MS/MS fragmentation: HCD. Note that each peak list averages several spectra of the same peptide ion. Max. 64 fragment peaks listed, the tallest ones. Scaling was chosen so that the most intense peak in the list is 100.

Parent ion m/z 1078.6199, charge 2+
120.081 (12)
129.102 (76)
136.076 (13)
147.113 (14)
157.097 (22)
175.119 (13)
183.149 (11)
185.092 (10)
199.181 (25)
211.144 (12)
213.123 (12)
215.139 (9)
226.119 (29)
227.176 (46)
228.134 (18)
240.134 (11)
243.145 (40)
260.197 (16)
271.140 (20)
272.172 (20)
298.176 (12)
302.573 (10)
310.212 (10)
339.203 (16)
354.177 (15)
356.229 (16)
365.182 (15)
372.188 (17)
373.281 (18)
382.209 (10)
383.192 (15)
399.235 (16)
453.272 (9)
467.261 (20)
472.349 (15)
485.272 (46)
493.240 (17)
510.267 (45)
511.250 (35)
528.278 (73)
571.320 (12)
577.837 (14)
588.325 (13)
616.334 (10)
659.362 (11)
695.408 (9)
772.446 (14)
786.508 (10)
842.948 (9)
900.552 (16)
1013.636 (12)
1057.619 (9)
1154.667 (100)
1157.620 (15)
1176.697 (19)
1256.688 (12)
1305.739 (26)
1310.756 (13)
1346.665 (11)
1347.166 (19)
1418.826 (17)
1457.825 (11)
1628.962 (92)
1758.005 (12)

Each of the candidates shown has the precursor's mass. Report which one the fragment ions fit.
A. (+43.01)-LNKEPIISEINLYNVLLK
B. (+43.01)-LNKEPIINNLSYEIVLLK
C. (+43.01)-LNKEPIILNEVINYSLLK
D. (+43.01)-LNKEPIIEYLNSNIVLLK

Selected: D, (+43.01)-LNKEPIIEYLNSNIVLLK. How many b and y ions does each candidate match? 13 for A, 13 for B, 11 for C and 18 for D.

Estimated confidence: 99%
Marked peaks: 147.113 y1; 260.197 y2; 373.281 y3; 472.349 y4; 786.508 y7; 900.552 y8; 1013.636 y9; 1176.697 y10; 1305.739 y11; 1418.826 y12; 1628.962 y14; 1758.005 y15; 157.097 b1; 271.140 b2; 399.235 b3; 528.278 b4; 1256.688 b10; 842.948 b14 2+; 382.209 b3-NH3; 510.267 b4-H2O; 511.250 b4-NH3; 129.102 a1; 243.145 a2; 183.149 int PI-CO; 199.181 int II-CO; 211.144 int PI; 227.176 int II; 228.134 int LN; 354.177 int NKE-H2O; 372.188 int NKE; 453.272 int EPII; 616.334 int PIIEY; 136.076 imm(Y)